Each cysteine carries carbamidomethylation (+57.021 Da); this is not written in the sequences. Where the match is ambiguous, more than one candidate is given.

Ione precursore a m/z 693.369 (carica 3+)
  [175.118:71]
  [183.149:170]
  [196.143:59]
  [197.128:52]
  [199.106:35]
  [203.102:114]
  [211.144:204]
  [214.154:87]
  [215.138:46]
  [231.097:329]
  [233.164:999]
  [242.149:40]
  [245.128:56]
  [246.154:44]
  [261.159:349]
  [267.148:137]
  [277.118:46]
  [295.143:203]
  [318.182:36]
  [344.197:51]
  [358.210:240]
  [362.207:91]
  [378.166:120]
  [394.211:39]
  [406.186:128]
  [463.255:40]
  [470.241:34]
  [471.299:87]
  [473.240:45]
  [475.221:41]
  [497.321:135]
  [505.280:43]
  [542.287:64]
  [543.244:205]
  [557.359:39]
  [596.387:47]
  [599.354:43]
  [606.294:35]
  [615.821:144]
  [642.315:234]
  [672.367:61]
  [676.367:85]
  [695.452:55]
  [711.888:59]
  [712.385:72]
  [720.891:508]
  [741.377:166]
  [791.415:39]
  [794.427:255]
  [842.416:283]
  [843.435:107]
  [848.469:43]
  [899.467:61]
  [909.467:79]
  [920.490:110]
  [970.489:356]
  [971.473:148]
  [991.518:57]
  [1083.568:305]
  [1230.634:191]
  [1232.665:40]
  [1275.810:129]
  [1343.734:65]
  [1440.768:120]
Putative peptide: FITEFPLFLQTVVHCAR
Chance of being right: 0.99
Mods: only the fixed ones
Theoretical neutral mass: 2077.0819 Da
Bond coverage: 15 of 16
From protein: Guanine nucleotide exchange factor subunit RIC1 (RIC1, Q4ADV7)
Residues: 890-906
Taxon: Homo sapiens
Measured neutral mass: 2077.085 Da
Order taken from the database: F1-I2
Ion assignments:
y1: 175.12
y2: 246.15
y3: 406.19
y4: 543.24
y5: 642.32
y6: 741.38
y7: 842.42
y8: 970.49
y9: 1083.57
y9^2+: 542.29
y10: 1230.63
y10^2+: 615.82
y11: 1343.73
y11^2+: 672.37
y12: 1440.77
y12^2+: 720.89
y13^2+: 794.43
y15^2+: 909.47
b2: 261.16
b3: 362.21
b7: 848.47
y12-H2O^2+: 711.89
y12-NH3^2+: 712.39
b3-H2O: 344.20
b4-H2O: 473.24
a2: 233.16
internal PL-CO: 183.15
internal IT-H2O: 197.13
internal TE-CO: 203.10
internal PL: 211.14
internal LQ-CO: 214.15
internal IT: 215.14
internal TE: 231.10
internal LQ: 242.15
internal FP: 245.13
internal EF: 277.12
internal FPL: 358.21
internal TEF: 378.17
internal PLFL: 471.30
internal TEFP: 475.22
internal FPLF: 505.28
internal PLFLQ: 599.35

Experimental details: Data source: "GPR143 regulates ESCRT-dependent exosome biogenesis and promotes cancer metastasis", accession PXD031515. Taxonomy: Homo sapiens. MS/MS acquired on Q Exactive.